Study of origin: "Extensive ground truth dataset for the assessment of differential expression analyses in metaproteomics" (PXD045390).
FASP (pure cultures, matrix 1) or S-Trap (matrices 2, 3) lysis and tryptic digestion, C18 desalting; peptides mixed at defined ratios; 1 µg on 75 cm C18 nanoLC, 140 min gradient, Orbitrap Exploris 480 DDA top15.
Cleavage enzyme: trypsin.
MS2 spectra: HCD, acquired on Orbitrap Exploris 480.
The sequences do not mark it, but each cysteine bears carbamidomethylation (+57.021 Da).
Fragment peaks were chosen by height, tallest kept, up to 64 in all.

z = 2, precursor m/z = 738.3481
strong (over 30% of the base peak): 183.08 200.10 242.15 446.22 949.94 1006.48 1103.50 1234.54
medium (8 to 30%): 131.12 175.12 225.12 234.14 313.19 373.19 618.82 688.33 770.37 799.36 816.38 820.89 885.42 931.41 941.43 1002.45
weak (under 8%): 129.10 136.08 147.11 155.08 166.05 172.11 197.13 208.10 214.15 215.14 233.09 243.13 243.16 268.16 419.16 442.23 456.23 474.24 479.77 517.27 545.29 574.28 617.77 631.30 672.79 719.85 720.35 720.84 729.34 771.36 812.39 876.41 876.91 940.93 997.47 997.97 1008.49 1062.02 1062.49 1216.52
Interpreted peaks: 147.11 y1; 234.14 y2; 446.22 y4; 517.27 y5; 574.28 y6; 631.30 y7; 688.33 y8; 816.38 y9; 931.41 y10; 1002.45 y11; 1103.50 y12; 1234.54 y13; 617.77 y13^2; 242.15 b2; 373.19 b3; 474.24 b4; 129.10 y1-H2O; 799.36 y9-NH3; 1216.52 y13-H2O; 672.79 y14-H2O^2; 225.12 b2-NH3; 456.23 b4-H2O; 214.15 a2; 729.34 prec-H2O^2; 233.09 int. MT; 419.16 int. MTAD
Candidates, best first: {"LQMTADQGGGAPDSK": "90%"}
Modifications: none
Monoisotopic mass: 1474.6722 Da
Mass error: +6.4 ppm
Neutral mass: 1474.682 Da
Order not shown by the fragments: L1-Q2, P12-D13